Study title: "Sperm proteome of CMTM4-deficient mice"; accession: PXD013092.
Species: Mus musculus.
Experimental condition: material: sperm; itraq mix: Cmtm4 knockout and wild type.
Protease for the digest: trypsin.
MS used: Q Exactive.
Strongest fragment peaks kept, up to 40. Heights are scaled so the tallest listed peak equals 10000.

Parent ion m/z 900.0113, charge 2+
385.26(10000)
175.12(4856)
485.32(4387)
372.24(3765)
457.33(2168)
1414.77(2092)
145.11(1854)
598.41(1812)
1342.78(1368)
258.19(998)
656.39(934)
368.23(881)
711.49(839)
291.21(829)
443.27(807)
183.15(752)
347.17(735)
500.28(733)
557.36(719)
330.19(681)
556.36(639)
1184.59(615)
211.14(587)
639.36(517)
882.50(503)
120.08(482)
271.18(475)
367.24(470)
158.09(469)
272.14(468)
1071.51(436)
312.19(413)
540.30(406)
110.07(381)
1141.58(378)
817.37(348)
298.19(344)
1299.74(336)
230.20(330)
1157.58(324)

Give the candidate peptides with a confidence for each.
[+144.1021]-INIILSETDRDPLR (secure)

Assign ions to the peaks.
{"tag ion": 145.11, "y1-17": 158.09, "y1": 175.12, "int(PL-28)": 183.15, "int(PL)": 211.14, "a1": 230.20, "b1": 258.19, "y2-17": 271.18, "int(DR)": 272.14, "y3-18": 367.24, "y3-17": 368.23, "b2": 372.24, "y3": 385.26, "a3": 457.33, "b3": 485.32, "y4": 500.28, "b4": 598.41, "y5-17": 639.36, "y5": 656.39, "b5": 711.49, "y9-17": 1071.51, "y10-17": 1184.59, "b10": 1299.74, "b11": 1414.77}

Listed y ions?
y1, y3, y4 and y5.

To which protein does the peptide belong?
NIF3-like protein 1 (Nif3l1, Q9EQ80), residues 361 to 374.

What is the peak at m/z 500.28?
Ion: y4. m/z: 500.28. Corresponds to the last 4 residues (DPLR), charge 1+.